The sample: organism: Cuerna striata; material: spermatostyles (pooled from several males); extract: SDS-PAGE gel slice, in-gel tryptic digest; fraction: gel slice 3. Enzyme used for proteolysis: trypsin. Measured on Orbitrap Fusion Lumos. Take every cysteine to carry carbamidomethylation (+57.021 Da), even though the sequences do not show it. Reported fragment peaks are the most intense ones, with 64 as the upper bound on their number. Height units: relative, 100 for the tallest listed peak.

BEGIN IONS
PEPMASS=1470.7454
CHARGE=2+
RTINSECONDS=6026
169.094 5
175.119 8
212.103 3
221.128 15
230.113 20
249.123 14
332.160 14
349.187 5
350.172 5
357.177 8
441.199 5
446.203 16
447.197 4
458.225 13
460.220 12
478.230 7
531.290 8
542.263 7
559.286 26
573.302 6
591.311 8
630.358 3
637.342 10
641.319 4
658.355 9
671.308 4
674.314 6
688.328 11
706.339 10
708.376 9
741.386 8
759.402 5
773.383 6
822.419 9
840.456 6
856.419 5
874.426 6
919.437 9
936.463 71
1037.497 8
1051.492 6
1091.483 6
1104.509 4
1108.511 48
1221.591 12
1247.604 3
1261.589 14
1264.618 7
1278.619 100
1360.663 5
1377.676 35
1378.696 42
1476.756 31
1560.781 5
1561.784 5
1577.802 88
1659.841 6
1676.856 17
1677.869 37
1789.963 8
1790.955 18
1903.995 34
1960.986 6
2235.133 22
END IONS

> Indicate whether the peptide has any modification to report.
Negative.

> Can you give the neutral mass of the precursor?
Result 2939.476 Da; calc: (m/z − 1.00728) × 2.

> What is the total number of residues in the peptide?
27 residues in total.

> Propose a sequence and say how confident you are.
TFTQLDPAYNLVTVVGLGDNNAGYNKR
Posterior probability: 0.99
Not ruled out: none in contention

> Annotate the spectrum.
y1+	175.119
TQ-H2O internal	212.103
a2+	221.128
TQ internal	230.113
b2+	249.123
b3-H2O+	332.160
b3+	350.172
QLD internal	357.177
PAYN internal	446.203
TQLD internal	458.225
b4-H2O+	460.220
b4+	478.230
PAYNL internal	559.286
b5-H2O+	573.302
b5+	591.311
y5+	637.342
PAYNLV internal	658.355
b6-H2O+	688.328
b6+	706.339
y6+	708.376
y7+	822.419
b8-H2O+	856.419
b8+	874.426
y8-NH3+	919.437
y8+	936.463
b9+	1037.497
y9+	1051.492
y10-NH3+	1091.483
y10+	1108.511
y11+	1221.591
b11-NH3+	1247.604
y12-NH3+	1261.589
b11+	1264.618
y12+	1278.619
y13-NH3+	1360.663
y13+	1377.676
y14+	1476.756
y15-NH3+	1560.781
y15-NH3+ 13C	1561.784
y15+	1577.802
y16-NH3+	1659.841
y16+	1676.856
y17+	1789.963
y18+	1903.995
y21+	2235.133

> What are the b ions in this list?
b2, b3, b4, b5, b6, b8, b9 and b11.

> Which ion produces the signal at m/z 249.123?
m/z 249.123, ion b2+, the first 2 residues (TF), charge 1+.